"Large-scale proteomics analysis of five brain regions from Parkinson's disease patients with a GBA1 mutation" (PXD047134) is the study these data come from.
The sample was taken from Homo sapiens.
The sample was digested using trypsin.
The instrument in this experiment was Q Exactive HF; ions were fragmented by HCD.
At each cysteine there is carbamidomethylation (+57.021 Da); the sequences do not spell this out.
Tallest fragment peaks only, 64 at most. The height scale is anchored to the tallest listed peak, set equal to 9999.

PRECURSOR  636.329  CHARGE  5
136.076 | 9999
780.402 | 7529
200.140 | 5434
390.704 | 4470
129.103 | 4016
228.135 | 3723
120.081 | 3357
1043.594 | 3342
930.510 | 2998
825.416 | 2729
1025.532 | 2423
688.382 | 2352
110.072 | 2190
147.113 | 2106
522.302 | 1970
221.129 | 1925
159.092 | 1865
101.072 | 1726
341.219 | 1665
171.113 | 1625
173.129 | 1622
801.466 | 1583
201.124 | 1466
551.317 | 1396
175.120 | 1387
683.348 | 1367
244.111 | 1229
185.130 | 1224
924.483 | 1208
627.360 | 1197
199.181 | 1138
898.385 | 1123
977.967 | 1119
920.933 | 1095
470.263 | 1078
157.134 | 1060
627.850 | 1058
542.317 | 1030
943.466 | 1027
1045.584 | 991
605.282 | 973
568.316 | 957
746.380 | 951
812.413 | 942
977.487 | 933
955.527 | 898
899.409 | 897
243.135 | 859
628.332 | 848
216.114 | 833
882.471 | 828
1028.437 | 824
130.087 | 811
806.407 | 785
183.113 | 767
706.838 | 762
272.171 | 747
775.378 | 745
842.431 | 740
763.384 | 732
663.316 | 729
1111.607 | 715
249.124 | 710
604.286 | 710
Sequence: LGVTANDVKNVIIWGNHSSTQYPDVNHAK
Match confidence: probable
Modifications: none
Elemental formula: C140H217N41O44
Share of listed intensity explained: 42%
Cleavages seen: 7 of 28
Measured neutral mass: 3176.609 Da
Order not shown by the fragments: L1-G2, V3-V11, I12-Q21, V25-A28
Annotation:
- Imm-Q, 101.072
- Imm-H, 110.072
- y1-18, 129.103
- y1-17, 130.087
- Imm-Y, 136.076
- y1, 147.113
- Imm-W, 159.092
- b2, 171.113
- y2-18, 200.140
- y2-17, 201.124
- y7(2+), 390.704
- y5, 568.316
- y6, 683.348
- y7, 780.402
- y8, 943.466
- b11, 1111.607